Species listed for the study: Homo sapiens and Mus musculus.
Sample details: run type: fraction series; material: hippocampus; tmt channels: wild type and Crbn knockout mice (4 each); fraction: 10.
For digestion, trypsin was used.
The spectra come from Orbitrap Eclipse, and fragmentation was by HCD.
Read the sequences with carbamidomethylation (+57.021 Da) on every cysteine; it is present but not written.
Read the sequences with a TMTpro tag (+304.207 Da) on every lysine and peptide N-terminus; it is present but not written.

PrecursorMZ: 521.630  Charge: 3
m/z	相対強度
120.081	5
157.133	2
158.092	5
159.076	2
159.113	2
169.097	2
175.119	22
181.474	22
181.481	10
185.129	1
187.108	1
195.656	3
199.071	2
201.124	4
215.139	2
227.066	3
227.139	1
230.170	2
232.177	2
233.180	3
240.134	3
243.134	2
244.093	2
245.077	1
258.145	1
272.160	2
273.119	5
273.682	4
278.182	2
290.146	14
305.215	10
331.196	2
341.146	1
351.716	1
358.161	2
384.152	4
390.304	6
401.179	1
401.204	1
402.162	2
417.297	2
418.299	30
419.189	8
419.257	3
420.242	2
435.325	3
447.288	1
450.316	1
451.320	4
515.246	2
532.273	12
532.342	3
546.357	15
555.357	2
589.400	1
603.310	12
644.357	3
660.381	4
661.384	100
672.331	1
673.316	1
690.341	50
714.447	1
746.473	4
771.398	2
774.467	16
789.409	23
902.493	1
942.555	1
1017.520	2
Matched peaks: 175.119 y_1, 290.146 y_2, 419.189 y_3, 532.273 y_4, 603.310 y_5, 690.341 y_6, 789.409 y_7, 902.493 y_8, 1017.520 y_9, 418.299 b_1, 546.357 b_2, 661.384 b_3, 774.467 b_4, 158.092 y_1-NH3, 273.119 y_2-NH3, 401.179 y_3-H2O, 402.162 y_3-NH3, 515.246 y_4-NH3, 672.331 y_6-H2O, 673.316 y_6-NH3, 771.398 y_7-H2O, 644.357 b_3-NH3, 942.555 b_6-H2O, 390.304 a_1, 746.473 a_4, 157.133 int. AL-CO, 159.076 int. SA, 159.113 int. VS-CO, 169.097 int. VS-H2O, 185.129 int. AL, 187.108 int. VS, 215.139 int. LE-CO, 227.066 int. ED-H2O, 240.134 int. VSA-H2O, 243.134 int. LE, 244.093 int. QD, 245.077 int. ED, 258.145 int. VSA, 272.160 int. SAL, 358.161 int. LED, 401.204 int. SALE, 305.215 whole tag
Best hit: LQDIVSALEDR - secure, 99%
PTMs: only the fixed ones; Formula: C61[13C]7H116N16[15N]2O23; Explained intensity: 80%; Bonds covered: 10 of 10; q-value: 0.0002; Order not fixed by the main ion series: none